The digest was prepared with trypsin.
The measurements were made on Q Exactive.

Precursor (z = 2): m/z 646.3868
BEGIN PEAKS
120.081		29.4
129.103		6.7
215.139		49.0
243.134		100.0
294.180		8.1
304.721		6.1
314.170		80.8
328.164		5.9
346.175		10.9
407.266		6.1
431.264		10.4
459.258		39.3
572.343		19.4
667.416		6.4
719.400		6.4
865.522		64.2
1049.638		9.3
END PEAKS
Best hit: IEALPTFIIFK (prob. 50%); else IEALPTFILFK (prob. 50%)
Measured neutral mass: 1290.759 Da
Explained peaks, assuming the first: Imm-F (120.081), y1-H2O (129.103), a2 (215.139), b2 (243.134), y2 (294.180), b3 (314.170), internal PTF-H2O (328.164), internal PTF (346.175), y3 (407.266), internal LPTF (459.258), internal PTFII (572.343), y5 (667.416), y7 (865.522), y9 (1049.638)